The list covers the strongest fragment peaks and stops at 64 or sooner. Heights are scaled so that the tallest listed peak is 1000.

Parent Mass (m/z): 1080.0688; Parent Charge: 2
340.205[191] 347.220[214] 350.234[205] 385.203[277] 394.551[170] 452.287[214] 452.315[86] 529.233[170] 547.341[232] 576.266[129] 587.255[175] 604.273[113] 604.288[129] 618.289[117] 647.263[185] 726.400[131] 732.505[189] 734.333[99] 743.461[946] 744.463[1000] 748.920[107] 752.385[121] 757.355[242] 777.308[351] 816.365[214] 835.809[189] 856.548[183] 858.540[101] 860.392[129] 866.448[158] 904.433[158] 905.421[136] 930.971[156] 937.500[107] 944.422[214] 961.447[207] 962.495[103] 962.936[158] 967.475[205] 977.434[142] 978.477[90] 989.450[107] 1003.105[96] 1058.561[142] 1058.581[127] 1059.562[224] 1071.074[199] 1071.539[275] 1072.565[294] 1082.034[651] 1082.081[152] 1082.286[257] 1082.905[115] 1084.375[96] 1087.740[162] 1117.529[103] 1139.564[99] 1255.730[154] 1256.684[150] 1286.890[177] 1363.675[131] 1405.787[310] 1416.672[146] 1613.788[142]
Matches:
1) AAWEAGK(carb)FGNEVIPVTVTVK [possible, 40%]
2) something else [possible, 60%]
Measured neutral mass: 2158.123 Da
Fragment ions:
y7	743.461
p-NH3^2+	1071.539
b7	757.355
y5	547.341
y3	347.220
b9-NH3	944.422
b9	961.447
p-H2O^2+	1071.074
y8	856.548
b5	529.233
b8	904.433
y12	1255.730
b13	1416.672

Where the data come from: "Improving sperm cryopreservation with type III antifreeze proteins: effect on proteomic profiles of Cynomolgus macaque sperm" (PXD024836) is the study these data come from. Recorded for this sample: organism: Macaca fascicularis; material: sperm. The digest was prepared with trypsin. Instrument of acquisition: timsTOF Pro.